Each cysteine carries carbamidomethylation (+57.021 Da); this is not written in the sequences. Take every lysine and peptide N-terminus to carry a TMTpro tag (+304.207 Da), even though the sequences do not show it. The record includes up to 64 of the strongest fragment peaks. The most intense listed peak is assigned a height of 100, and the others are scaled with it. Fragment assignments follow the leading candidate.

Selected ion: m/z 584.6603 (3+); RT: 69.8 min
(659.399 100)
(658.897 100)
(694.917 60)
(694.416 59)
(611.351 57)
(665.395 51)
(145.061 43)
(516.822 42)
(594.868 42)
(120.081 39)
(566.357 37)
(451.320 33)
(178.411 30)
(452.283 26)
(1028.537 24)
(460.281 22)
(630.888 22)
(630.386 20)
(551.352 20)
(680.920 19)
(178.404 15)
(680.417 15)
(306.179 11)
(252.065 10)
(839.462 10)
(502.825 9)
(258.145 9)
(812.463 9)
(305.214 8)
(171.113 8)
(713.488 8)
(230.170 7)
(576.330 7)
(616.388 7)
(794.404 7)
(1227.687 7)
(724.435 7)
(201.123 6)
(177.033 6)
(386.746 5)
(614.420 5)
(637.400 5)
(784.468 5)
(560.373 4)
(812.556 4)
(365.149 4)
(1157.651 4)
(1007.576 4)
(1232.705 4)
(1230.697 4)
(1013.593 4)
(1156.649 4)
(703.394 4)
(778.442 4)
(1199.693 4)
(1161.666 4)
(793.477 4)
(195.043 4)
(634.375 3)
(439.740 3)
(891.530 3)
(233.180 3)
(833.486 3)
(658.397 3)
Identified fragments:
m/z 451.32: y1+
m/z 611.35: y2+
m/z 306.18: y2++
m/z 724.44: y3+
m/z 839.46: y4+
m/z 452.28: b1+
m/z 551.35: b2+
m/z 665.40: b3+
m/z 812.46: b4+
m/z 1028.54: b6+
m/z 637.40: a3+
m/z 784.47: a4+
m/z 120.08: F immonium
m/z 305.21: cleaved tag
Rank 1: FVNFTDICK
Reliability: 99%
Calculated mass: 1750.9573 Da | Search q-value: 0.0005 | Taxon: Homo sapiens | Measured neutral mass: 1750.959 Da

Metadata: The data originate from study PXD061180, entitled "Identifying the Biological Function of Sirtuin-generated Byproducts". The specimen is from Homo sapiens. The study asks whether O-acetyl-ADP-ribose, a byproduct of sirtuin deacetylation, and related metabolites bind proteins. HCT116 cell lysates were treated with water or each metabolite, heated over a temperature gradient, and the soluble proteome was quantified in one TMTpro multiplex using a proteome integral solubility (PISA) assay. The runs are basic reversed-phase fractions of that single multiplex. Recorded for this sample: strain: HCT116; material: cell lysate; extract: soluble fraction after 48-58 °C heat gradient; multiplexed treatments: water control, O-acetyl-ADP-ribose, ADP-ribose, nicotinamide, NAD, AMP (1 mM each). Enzymatic digestion was performed using trypsin. Measured on Orbitrap Fusion Lumos (HCD).